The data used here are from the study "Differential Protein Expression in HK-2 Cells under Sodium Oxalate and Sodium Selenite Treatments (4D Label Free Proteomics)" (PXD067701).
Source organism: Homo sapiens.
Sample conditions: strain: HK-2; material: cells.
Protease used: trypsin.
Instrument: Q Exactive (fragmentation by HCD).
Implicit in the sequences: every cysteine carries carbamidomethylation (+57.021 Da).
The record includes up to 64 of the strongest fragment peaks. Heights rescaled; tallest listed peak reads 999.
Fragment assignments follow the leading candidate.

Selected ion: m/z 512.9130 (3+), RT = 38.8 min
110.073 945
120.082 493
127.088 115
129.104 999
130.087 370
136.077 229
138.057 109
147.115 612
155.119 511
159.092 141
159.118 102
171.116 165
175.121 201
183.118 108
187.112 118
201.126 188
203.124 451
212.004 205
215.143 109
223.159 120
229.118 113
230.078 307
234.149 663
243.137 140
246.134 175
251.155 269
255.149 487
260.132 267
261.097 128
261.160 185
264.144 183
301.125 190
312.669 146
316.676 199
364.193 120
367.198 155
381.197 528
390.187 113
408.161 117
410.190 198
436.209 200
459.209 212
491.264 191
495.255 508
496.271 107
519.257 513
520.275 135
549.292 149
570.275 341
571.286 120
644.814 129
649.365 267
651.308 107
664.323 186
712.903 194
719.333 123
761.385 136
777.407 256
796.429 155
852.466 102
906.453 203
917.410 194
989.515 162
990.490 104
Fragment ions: y_1-H2O = 129.10, Imm-H = 110.07, y_1 = 147.12, Imm-F = 120.08, a_2 = 203.12, y_1-NH3 = 130.09, y_7++ = 459.21, y_10+++ = 436.21, y_7 = 917.41, y_4 = 491.26, y_2 = 261.16, y_10-H2O++ = 644.81, y_11++ = 719.33, y_5 = 651.31
Putative peptide: VMEFLHECMVNK, probability 99%
Mods: only the fixed ones | Intensity explained: 33% | Cleavages seen: 7 of 11 | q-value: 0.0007 | Precursor neutral mass: 1535.717 Da | Termini: one end was not made by the enzyme